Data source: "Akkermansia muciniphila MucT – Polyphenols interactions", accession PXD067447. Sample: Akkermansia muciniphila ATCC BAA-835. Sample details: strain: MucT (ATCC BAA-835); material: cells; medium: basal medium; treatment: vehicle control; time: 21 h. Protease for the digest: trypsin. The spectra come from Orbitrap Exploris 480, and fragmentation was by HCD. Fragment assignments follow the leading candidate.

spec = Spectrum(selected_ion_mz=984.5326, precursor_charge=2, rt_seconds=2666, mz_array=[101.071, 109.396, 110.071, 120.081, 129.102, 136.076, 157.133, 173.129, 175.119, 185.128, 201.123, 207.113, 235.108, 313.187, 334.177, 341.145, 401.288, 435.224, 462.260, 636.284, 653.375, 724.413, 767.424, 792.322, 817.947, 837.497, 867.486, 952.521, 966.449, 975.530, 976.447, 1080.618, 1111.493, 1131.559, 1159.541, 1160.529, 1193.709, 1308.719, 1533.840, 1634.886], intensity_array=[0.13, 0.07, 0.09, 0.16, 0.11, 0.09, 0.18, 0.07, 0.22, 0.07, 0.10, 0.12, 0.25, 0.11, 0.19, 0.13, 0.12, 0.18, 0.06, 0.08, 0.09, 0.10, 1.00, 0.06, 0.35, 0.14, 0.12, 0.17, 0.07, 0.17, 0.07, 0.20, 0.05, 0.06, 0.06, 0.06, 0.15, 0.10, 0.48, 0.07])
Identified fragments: y1 +R = 175.12, y3 +IL = 401.29, y5 +HD = 653.38, y6 +A = 724.41, y7 +L = 837.50, y8 +D = 952.52, y9 +K = 1080.62, y10 +I = 1193.71, y11 +D = 1308.72, y13 +PQ = 1533.84, y13(2+) = 767.42, y14 +T = 1634.89, y14(2+) = 817.95, y15(2+) +V = 867.49, b2 +SF = 235.11, b3 +V = 334.18, b4 +T = 435.22, b10 = 1131.56, a2 = 207.11, parent-H2O(2+) = 975.53, internal-LA-CO = 157.13, internal-VT-CO = 173.13, internal-LA = 185.13, internal-VT = 201.12, internal-PQD = 341.15, imm(Q) = 101.07, imm(H) = 110.07, imm(F) = 120.08
Match: SFVTPQDIKDLAHDILR
Estimated confidence: secure, 99%
Lower-ranked matches: n/a
Mods: none
Share of listed intensity explained: 85%
Source protein: ATPase associated with various cellular activities AAA_3 (Amuc_1781, B2UMP3)
Protein's organism: Akkermansia muciniphila
Residues whose order the peaks leave open: S1-F2, P5-Q6, H13-D14